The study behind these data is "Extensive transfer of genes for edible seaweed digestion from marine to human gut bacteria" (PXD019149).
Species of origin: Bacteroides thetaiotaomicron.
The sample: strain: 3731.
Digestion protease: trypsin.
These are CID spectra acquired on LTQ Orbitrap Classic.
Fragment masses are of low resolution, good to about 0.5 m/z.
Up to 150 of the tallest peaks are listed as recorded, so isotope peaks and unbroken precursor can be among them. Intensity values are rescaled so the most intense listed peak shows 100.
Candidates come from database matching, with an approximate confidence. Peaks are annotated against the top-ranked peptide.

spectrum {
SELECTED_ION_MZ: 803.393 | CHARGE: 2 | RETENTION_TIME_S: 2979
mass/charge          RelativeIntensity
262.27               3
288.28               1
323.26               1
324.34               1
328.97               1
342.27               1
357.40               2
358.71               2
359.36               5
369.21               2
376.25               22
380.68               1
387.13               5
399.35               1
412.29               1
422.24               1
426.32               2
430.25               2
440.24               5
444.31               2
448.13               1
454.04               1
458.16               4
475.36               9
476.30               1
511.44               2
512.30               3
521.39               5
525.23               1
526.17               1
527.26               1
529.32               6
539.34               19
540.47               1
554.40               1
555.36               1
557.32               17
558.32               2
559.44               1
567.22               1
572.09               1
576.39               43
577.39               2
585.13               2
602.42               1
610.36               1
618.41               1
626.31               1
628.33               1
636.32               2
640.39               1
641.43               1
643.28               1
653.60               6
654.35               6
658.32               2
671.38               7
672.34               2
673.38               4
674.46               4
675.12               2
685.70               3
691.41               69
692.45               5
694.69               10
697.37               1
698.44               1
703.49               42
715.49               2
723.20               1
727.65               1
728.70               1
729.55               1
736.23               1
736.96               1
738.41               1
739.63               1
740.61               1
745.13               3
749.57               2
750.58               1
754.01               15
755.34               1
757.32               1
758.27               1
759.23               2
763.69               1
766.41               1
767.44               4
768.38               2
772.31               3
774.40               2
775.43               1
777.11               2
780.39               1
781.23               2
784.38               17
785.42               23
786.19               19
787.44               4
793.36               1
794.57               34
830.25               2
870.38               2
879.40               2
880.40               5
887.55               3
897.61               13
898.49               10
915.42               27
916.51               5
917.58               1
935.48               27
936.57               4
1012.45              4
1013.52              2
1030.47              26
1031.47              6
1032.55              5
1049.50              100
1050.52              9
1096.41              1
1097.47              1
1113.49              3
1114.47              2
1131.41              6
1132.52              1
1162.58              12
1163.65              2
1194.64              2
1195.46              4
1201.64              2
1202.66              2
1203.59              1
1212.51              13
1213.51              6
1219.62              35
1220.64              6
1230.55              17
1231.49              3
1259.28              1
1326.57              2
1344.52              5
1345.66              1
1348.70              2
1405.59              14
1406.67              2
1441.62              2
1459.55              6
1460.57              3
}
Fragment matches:
262.27: y(2) +DK
376.25: y(3) +N
475.36: y(4) +V
576.39: y(5) +T
691.41: y(6) +D
935.48: y(8) +MI
1049.50: y(9) +N
1162.58: y(10) +I
1219.62: y(11) +G
1405.59: y(13) +GE
703.49: y(13)^2
754.01: y(14)^2 +T
387.13: b(4)
557.32: b(6) +GI
671.38: b(7) +N
915.42: b(9) +MI
1030.47: b(10) +D
1131.41: b(11) +T
1230.55: b(12) +V
1344.52: b(13) +N
1459.55: b(14) +D
458.16: y(4)-NH3
673.38: y(6)-H2O
369.21: b(4)-H2O
426.32: b(5)-H2O
539.34: b(6)-H2O
784.38: b(8)-H2O
785.42: b(8)-NH3
897.61: b(9)-H2O
1012.45: b(10)-H2O
1113.49: b(11)-H2O
1212.51: b(12)-H2O
529.32: a(6)
887.55: a(9)
794.57: precursor-H2O^2
476.30: y(4) isotope
540.47: b(6)-H2O isotope
577.39: y(5) isotope
672.34: b(7) isotope
692.45: y(6) isotope
916.51: b(9) isotope
936.57: y(8) isotope
1050.52: y(9) isotope
1114.47: b(11)-H2O isotope
1132.52: b(11) isotope
1163.65: y(10) isotope
1220.64: y(11) isotope
1231.49: b(12) isotope
1345.66: b(13) isotope
1406.67: y(13) isotope
1460.57: b(14) isotope
Best match: VTGEGINMIDTVNDK, 99%
Modifications: none
Molecular formula: C66H112N18O26S
Matched intensity: 76%
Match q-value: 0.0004
Observed mass: 1604.771 Da
Order taken from the database: G3-E4, M8-I9